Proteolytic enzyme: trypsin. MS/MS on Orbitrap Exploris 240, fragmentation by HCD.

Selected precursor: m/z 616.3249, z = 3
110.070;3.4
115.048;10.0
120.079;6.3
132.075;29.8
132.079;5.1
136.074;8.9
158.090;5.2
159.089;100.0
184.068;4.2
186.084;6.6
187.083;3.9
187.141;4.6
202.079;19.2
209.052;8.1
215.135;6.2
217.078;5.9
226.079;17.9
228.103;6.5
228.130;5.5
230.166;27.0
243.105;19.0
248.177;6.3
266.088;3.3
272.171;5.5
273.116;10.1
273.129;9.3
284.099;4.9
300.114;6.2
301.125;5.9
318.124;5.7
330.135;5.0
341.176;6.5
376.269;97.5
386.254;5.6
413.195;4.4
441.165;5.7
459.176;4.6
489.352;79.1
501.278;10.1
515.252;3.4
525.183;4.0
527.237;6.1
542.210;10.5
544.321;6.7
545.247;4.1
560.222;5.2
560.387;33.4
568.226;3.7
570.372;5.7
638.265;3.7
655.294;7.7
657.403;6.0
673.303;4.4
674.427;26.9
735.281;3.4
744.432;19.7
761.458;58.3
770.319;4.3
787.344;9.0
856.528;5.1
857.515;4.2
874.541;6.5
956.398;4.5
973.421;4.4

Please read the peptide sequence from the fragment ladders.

The 3+ precursor ion, m/z 616.3249, has neutral mass 1845.953 Da.

y ions, from the C-terminus, starting at water plus a proton (19.018):
y1 376.269: +357.251 = K(+229.16)
y2 489.352: +113.083 = L/I
y3 560.387: +71.035 = A
y4 674.427: +114.040 = N
y5 761.458: +87.031 = S
y6 874.541: +113.083 = L/I
Difference between MH+ and the last y ion: 972.42 = residues not identified by this step

In the b series, reading runs from the N-terminus and begins at a proton (1.007):
b2 243.105: +242.098 = possibly N + Q
b3 330.135: +87.030 = S
b4 459.176: +129.041 = E
b5 560.222: +101.046 = T
b6 673.303: +113.081 = L/I
b7 787.344: +114.041 = N
b8 973.421: +186.077 = W

That gives [242.098]SETLNWLSNALK[TMT6plex]; these steps do not settle the rest. L = Leu or Ile.

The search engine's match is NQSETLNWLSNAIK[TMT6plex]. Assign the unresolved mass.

NQ accounts for the 242.098 gap (calc. 242.102).
Total: 1845.979 Da calculated, 1845.953 Da from the precursor.

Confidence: firm
Marked peaks:
int(NA-28)	158.090
Imm-W	159.089
int(SN-18)	184.068
int(NA)	186.084
int(TL-28)	187.141
int(SN)	202.079
int(TL)	215.135
int(SE)	217.078
b2-17	226.079
int(LN)	228.130
tag ion	230.166
b2	243.105
int(SNA)	273.116
int(NW-28)	273.129
int(SET-18)	300.114
int(NW)	301.125
int(SET)	318.124
b3	330.135
y1	376.269
b4-18	441.165
b4	459.176
y2	489.352
int(TLNW)	515.252
b5-18	542.210
b5	560.222
y3	560.387
b6-18	655.294
y4-17	657.403
b6	673.303
y4	674.427
y5-17	744.432
y5	761.458
b7-17	770.319
b7	787.344
y6-18	856.528
y6-17	857.515
y6	874.541
b8-17	956.398
b8	973.421